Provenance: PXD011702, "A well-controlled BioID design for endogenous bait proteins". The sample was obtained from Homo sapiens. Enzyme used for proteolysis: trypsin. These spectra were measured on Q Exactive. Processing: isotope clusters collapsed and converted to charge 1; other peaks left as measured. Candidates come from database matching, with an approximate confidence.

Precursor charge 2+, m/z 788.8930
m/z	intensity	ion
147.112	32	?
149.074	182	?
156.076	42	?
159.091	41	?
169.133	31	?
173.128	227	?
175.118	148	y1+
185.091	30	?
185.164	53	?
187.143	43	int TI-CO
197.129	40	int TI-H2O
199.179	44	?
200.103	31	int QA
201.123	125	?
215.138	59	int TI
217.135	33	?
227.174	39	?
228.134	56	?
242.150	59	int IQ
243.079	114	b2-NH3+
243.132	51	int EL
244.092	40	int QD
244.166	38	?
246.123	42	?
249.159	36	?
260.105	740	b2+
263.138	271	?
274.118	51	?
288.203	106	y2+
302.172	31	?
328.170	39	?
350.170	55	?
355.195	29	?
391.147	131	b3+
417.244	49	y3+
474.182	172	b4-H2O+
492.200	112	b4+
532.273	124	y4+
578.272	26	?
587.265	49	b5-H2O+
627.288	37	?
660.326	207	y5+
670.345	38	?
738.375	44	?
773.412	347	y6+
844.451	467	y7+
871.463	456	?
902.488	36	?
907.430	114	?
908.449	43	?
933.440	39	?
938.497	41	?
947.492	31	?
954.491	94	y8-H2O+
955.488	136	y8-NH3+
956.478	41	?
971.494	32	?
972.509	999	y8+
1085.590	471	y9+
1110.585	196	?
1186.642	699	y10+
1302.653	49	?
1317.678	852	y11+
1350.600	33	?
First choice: MQMTIQALQDELR (confident)
Mods: none
Chemical formula: C65H113N19O22S2
Bonds covered: 11 of 12
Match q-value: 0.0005
Protein match: ELKS/Rab6-interacting/CAST family member 1 (ERC1, Q8IUD2)
Organism: Homo sapiens
Precursor neutral mass: 1575.771 Da